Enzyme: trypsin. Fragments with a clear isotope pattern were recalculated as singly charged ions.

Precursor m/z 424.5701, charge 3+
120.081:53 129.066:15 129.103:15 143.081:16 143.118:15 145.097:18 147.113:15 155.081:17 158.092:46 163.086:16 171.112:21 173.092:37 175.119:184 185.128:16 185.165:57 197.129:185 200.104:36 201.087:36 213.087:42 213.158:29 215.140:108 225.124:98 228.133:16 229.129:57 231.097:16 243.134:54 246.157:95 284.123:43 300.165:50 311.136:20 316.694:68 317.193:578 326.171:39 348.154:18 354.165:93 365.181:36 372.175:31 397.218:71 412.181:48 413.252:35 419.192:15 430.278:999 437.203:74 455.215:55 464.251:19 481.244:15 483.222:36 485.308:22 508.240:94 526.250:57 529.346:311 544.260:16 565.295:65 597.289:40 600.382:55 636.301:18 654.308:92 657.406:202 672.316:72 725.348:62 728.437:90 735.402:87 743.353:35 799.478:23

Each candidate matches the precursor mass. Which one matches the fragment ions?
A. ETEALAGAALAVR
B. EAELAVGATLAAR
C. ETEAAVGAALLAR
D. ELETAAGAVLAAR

The answer is D, ELETAAGAVLAAR. Number of matched b and y ions: 9 for A, 5 for B, 3 for C and 14 for D.

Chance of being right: 99%
Peak annotations: y4+ = 430.28; y3+ = 317.19; y5+ = 529.35; y7+ = 657.41; y1+ = 175.12; a2+ = 215.14; b2-H2O+ = 225.12; y2+ = 246.16; b3-H2O+ = 354.17; b7-H2O+ = 654.31; y8+ = 728.44; b7+ = 672.32; b8-H2O+ = 725.35; b5-H2O+ = 526.25; internal VL-CO = 185.17; y2-NH3+ = 229.13; b4-H2O+ = 455.22; y6+ = 600.38; b2+ = 243.13; y3-NH3+ = 300.17; y1-NH3+ = 158.09; internal ET-H2O = 213.09; b6-H2O+ = 597.29; internal TA = 173.09; internal AAG = 200.10; b8+ = 743.35; y4-NH3+ = 413.25; b3+ = 372.18; internal VL = 213.16; y9+ = 799.48; internal AV = 171.11; internal TA-CO = 145.10; internal TA-H2O = 155.08; internal LA = 185.13; internal AA = 143.08; b5+ = 544.26; internal ET = 231.10; internal GAV = 228.13; internal AG = 129.07; internal AV-CO = 143.12